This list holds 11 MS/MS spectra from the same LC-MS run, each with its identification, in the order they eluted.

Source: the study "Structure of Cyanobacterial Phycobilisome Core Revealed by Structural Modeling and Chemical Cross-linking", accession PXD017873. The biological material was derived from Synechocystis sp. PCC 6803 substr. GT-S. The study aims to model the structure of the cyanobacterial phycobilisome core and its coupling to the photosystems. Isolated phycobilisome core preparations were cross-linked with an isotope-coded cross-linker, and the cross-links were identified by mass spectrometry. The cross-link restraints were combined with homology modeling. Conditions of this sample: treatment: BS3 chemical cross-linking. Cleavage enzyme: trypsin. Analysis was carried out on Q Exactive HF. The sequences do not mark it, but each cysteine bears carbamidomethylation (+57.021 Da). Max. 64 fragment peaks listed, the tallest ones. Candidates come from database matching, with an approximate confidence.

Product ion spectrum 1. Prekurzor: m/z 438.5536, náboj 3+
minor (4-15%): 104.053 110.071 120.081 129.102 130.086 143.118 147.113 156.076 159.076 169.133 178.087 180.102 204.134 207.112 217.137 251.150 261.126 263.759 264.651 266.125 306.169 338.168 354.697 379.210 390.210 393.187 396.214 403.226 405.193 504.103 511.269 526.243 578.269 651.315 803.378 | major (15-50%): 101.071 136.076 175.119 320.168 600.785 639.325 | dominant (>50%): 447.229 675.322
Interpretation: IM[+15.9949]IHQPMGGTGR (very strong)
Mods: oxidation on M2; Error: +0.7 ppm; Cleavages seen: 8 of 11; Protein match: Probable ATP-dependent Clp protease proteolytic subunit 3 (clpP3, P74467); Precursor neutral mass: 1312.639 Da
Interpreted peaks: 101.071 is imm Q, 104.053 is imm M, 110.071 is imm H, 159.076 is int GT, 175.119 is y1+, 251.150 is int IH, 261.126 is b2+, 266.125 is int HQ, 320.168 is b5++, 338.168 is y7++, 379.210 is int IHQ, 390.210 is y4+, 393.187 is y8-H2O++, 447.229 is y5+, 511.269 is b4+, 526.243 is int M[+15.9949]IHQ, 578.269 is y6+, 600.785 is y11++, 639.325 is b5+, 675.322 is y7+, 803.378 is y8+

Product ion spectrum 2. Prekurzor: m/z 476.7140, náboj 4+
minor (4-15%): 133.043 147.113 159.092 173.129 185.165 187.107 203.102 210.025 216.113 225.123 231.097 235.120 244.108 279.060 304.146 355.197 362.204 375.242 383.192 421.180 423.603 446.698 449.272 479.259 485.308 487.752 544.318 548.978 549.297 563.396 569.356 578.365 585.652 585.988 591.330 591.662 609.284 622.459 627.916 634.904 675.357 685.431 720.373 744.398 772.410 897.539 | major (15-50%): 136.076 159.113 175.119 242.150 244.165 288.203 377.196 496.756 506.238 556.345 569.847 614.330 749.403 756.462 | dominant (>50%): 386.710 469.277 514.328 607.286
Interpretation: SVCQNCYGWSLAHGHK (strong)
Mods: only the fixed ones; Error: +0.8 ppm; Cleavages seen: 4 of 15; Protein match: DNA-directed RNA polymerase subunit beta' (rpoC2, P73334); Precursor neutral mass: 1902.827 Da
Interpreted peaks: 133.043 is imm C(cam), 136.076 is imm Y, 147.113 is y1+, 159.092 is imm W, 159.113 is a2+, 187.107 is b2+, 487.752 is y9-H2O++, 496.756 is y9++, 749.403 is y7+

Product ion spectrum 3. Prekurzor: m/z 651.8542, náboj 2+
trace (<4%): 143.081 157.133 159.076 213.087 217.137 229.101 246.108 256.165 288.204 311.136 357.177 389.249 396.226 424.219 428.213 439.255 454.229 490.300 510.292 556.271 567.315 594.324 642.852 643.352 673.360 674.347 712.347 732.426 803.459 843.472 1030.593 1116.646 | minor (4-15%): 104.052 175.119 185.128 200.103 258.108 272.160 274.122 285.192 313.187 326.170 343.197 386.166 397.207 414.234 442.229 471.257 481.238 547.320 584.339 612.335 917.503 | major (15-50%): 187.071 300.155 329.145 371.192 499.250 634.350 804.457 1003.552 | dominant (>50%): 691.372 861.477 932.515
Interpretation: GEIAAGIGSGTTIR (very strong)
Mods: none; Error: -0.1 ppm; Cleavages seen: 12 of 13; Protein match: Glucose-1-phosphate adenylyltransferase (glgC, P52415); Precursor neutral mass: 1301.694 Da
Interpreted peaks: 143.081 is int AA, 157.133 is int IA-CO, 159.076 is a2+, 175.119 is y1+, 185.128 is int IA, 187.071 is b2+, 200.103 is int AAG, 246.108 is int SGT, 256.165 is int IAA, 272.160 is a3+, 288.204 is y2+, 300.155 is b3+, 313.187 is int IAAG, 343.197 is a4+, 371.192 is b4+, 389.249 is y3+, 414.234 is a5+, 424.219 is b5-H2O+, 442.229 is b5+, 471.257 is a6+, 481.238 is b6-H2O+, 490.300 is y4+, 499.250 is b6+, 547.320 is y5+, 584.339 is a7+, 594.324 is b7-H2O+, 612.335 is b7+, 634.350 is y6+, 642.852 is prec-H2O++, 643.352 is prec-H2O++ 13C, 673.360 is y7-H2O+, 674.347 is y7-NH3+, 691.372 is y7+, 804.457 is y8+, 843.472 is y9-H2O+, 861.477 is y9+, 932.515 is y10+, 1003.552 is y11+, 1116.646 is y12+

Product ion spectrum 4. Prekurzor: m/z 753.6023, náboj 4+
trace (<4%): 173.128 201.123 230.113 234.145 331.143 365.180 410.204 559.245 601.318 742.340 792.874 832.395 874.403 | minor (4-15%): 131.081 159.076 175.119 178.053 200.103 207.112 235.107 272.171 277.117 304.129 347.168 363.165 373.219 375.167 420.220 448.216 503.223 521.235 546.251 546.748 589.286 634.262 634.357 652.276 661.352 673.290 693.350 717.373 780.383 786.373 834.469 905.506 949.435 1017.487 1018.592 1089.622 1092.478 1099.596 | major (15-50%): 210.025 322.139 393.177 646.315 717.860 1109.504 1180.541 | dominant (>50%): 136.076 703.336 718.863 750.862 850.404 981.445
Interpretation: TREGNDLYNEM[+15.9949]IESNVINADKPEESK (strong)
Mods: oxidation on M11; Error: -0.8 ppm; Cleavages seen: 9 of 25; Protein match: ATP synthase subunit beta (atpD, P26527); Precursor neutral mass: 3010.380 Da
Interpreted peaks: 136.076 is imm Y, 234.145 is y2+, 589.286 is y5+, 673.290 is b6+, 717.373 is y6+, 780.383 is y14++, 786.373 is b7+, 832.395 is y7+, 949.435 is b8+, 1017.487 is y9+

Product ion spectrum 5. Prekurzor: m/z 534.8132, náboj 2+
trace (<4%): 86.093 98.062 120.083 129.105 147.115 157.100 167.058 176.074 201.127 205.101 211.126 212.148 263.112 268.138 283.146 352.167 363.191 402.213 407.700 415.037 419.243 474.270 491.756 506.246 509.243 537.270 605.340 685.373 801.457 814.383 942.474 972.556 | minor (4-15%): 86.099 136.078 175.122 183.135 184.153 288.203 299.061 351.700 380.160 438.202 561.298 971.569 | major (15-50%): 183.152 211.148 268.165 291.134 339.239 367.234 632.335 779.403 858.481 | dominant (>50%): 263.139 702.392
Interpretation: PIGVPSVPFR (very strong)
Mods: none; Error: -0.9 ppm; Cleavages seen: 6 of 9; Protein match: Probable ATP-dependent Clp protease proteolytic subunit 3 (clpP3, P74467); Precursor neutral mass: 1067.612 Da
Interpreted peaks: 268.165 is b3+, 339.239 is a4+, 351.700 is y6++, 367.234 is b4+, 402.213 is y3-NH3+, 419.243 is y3+, 605.340 is y5+, 702.392 is y6+, 801.457 is y7+, 858.481 is y8+, 971.569 is y9+

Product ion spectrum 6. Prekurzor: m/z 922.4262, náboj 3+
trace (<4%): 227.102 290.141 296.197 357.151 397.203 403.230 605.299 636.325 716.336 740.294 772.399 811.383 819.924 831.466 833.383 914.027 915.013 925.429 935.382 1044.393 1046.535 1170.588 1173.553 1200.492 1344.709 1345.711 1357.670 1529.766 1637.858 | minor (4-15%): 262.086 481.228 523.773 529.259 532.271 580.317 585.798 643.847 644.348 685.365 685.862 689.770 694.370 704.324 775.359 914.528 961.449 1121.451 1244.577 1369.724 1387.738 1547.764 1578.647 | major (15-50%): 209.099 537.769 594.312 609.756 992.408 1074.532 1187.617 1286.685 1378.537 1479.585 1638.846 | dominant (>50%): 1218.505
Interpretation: NNQPHIEQILVTCPEGCAGDELDR (very strong)
Mods: only the fixed ones; Error: +0.8 ppm; Cleavages seen: 15 of 23; Protein match: Ferredoxin-dependent glutamate synthase 2 (gltS, P55038); Precursor neutral mass: 2764.257 Da
Interpreted peaks: 227.102 is int PE, 262.086 is int TC, 357.151 is b3+, 403.230 is y3+, 481.228 is b8++, 529.259 is b9-NH3++, 532.271 is y4+, 537.769 is b9++, 585.798 is b10-NH3++, 594.312 is b10++, 609.756 is y11++, 643.847 is b11++, 644.348 is b11++ 13C, 685.365 is b12-H2O++, 685.862 is b12-NH3++, 689.770 is y12++, 694.370 is b12++, 704.324 is y6+, 740.294 is y13++, 775.359 is y7+, 833.383 is b7+, 935.382 is y8+, 961.449 is b8+, 992.408 is y9+, 1046.535 is a9+, 1074.532 is b9+, 1121.451 is y10+, 1170.588 is b10-NH3+, 1187.617 is b10+, 1200.492 is y11-H2O+, 1218.505 is y11+, 1286.685 is b11+, 1369.724 is b12-H2O+, 1378.537 is y12+, 1387.738 is b12+, 1479.585 is y13+, 1529.766 is b13-H2O+, 1547.764 is b13+, 1578.647 is y14+

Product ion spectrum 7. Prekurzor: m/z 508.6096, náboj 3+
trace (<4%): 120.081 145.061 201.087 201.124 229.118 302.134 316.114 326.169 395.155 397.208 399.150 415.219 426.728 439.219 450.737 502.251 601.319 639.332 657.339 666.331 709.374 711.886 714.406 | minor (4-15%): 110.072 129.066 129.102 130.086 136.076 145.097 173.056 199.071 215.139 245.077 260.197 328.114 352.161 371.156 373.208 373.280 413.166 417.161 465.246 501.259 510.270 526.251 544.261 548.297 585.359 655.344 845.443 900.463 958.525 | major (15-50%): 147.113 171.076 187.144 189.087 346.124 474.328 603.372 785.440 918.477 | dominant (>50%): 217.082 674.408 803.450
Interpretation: TLDVHLMIVEPEK (strong)
Mods: none; Error: +0.3 ppm; Cleavages seen: 10 of 12; Protein match: Ribulose-phosphate 3-epimerase (rpe, P74061); Precursor neutral mass: 1522.807 Da
Interpreted peaks: 110.072 is imm H, 129.102 is y1-H2O+, 130.086 is y1-NH3+, 147.113 is y1+, 187.144 is a2+, 215.139 is b2+, 373.208 is y3+, 502.251 is y4+, 548.297 is y9++, 601.319 is y5+, 655.344 is y11++, 711.886 is y12++, 714.406 is y6+, 845.443 is y7+, 958.525 is y8+

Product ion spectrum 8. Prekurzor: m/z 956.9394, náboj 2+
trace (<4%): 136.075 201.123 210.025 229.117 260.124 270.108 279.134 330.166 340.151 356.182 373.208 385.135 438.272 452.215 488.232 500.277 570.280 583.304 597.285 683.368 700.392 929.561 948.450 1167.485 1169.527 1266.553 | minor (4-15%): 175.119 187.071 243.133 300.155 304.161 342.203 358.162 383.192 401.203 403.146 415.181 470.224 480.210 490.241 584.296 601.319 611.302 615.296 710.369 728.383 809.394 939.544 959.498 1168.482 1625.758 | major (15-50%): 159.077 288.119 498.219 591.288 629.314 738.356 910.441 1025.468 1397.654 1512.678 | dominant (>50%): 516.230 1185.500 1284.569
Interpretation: TGELDIVCDTAFTWER (very strong)
Mods: only the fixed ones; Error: -1.6 ppm; Cleavages seen: 14 of 15; Protein match: Sll1762 protein (sll1762, P73643); Precursor neutral mass: 1911.864 Da
Interpreted peaks: 159.077 is b2+, 175.119 is y1+, 187.071 is int GE, 201.123 is int LD-CO, 229.117 is int LD, 243.133 is int EL, 260.124 is a3+, 270.108 is b3-H2O+, 288.119 is b3+, 300.155 is int GEL, 304.161 is y2+, 340.151 is int ELD-H2O, 342.203 is int LDI, 358.162 is int ELD, 373.208 is a4+, 383.192 is b4-H2O+, 401.203 is b4+, 415.181 is int GELD, 488.232 is a5+, 490.241 is y3+, 498.219 is b5-H2O+, 516.230 is b5+, 591.288 is y4+, 601.319 is a6+, 611.302 is b6-H2O+, 629.314 is b6+, 700.392 is a7+, 710.369 is b7-H2O+, 728.383 is b7+, 738.356 is y5+, 809.394 is y6+, 910.441 is y7+, 1025.468 is y8+, 1167.485 is y9-H2O+, 1168.482 is y9-NH3+, 1185.500 is y9+, 1266.553 is y10-H2O+, 1284.569 is y10+, 1397.654 is y11+, 1512.678 is y12+, 1625.758 is y13+

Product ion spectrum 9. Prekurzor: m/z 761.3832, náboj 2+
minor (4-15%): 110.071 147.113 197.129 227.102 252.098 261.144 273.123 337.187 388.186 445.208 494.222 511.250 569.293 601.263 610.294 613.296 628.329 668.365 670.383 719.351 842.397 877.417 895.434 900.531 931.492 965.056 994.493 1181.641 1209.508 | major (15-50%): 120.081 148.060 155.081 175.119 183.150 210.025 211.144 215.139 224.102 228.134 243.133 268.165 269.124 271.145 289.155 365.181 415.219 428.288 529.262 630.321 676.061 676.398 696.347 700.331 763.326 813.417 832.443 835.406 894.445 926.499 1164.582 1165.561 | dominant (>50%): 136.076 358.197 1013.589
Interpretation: EIYGFNGLVNGPLE (very strong)
Mods: none; Error: +0.5 ppm; Cleavages seen: 7 of 13; Protein match: Urease subunit beta (ureB, P74386); Precursor neutral mass: 1520.752 Da
Interpreted peaks: 120.081 is imm F, 136.076 is imm Y, 148.060 is y1+, 215.139 is a2+, 243.133 is b2+, 261.144 is y2+, 268.165 is int GPL, 269.124 is int NGP, 358.197 is y3+, 388.186 is b3-H2O+, 415.219 is y4+, 445.208 is b4-H2O+, 511.250 is y5-H2O+, 529.262 is y5+, 628.329 is y6+, 877.417 is b8-NH3+, 894.445 is b8+

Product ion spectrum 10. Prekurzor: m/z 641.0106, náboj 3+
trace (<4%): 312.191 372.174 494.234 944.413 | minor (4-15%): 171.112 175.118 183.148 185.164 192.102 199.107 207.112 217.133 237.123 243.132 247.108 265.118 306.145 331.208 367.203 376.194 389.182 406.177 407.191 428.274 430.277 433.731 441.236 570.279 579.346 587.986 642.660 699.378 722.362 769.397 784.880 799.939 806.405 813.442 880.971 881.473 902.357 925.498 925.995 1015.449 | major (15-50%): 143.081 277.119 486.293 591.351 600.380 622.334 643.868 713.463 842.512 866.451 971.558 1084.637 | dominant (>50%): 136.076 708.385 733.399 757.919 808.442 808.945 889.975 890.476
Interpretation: AAYTVEEFVQLLERPR (very strong)
Mods: none; Error: -0.3 ppm; Cleavages seen: 9 of 15; Protein match: 6-phosphogluconate dehydrogenase, decarboxylating (gnd, P52208); Precursor neutral mass: 1920.010 Da
Interpreted peaks: 136.076 is imm Y, 143.081 is b2+, 175.118 is y1+, 237.123 is int YT-CO, 243.132 is int LE, 247.108 is int YT-H2O, 265.118 is int YT, 277.119 is int EF, 306.145 is b3+, 389.182 is b4-H2O+, 407.191 is b4+, 428.274 is y3+, 579.346 is y9++, 643.868 is y10++, 699.378 is y11-H2O++, 708.385 is y11++, 757.919 is y12++, 799.939 is y13-NH3++, 808.442 is y13++, 808.945 is y13++ 13C, 880.971 is y14-H2O++, 881.473 is y14-NH3++, 889.975 is y14++, 890.476 is y14++ 13C, 925.498 is y15++

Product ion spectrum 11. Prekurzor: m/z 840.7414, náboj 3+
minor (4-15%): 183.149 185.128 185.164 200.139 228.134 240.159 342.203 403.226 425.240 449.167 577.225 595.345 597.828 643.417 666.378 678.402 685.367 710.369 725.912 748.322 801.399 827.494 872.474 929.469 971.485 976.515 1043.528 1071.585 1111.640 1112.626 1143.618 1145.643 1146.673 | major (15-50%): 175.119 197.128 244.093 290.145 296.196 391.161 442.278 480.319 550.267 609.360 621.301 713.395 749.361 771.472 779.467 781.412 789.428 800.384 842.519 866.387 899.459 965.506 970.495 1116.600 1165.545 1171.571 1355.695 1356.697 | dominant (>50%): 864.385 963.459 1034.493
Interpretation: IAPVVEGLDAFDQMAVDQAM[+15.9949]IDR (very strong)
Mods: oxidation on M20; Error: -0.5 ppm; Cleavages seen: 15 of 22; Protein match: Enolase (eno, P77972); Precursor neutral mass: 2519.202 Da
Interpreted peaks: 175.119 is y1+, 185.128 is b2+, 197.128 is int PV, 244.093 is int DQ, 290.145 is y2+, 296.196 is int PVV, 391.161 is int FDQ, 403.226 is y3+, 425.240 is int PVVE, 449.167 is int DAFD, 480.319 is b5+, 550.267 is y4+, 595.345 is int PVVEGL, 609.360 is b6+, 621.301 is y5+, 666.378 is b7+, 685.367 is y6-CH4SO+, 749.361 is y6+, 779.467 is b8+, 800.384 is y7-CH4SO+, 864.385 is y7+, 899.459 is y8-CH4SO+, 963.459 is y8+, 970.495 is y9-CH4SO+, 1034.493 is y9+, 1165.545 is y10+, 1355.695 is b13+, 1356.697 is b13+ 13C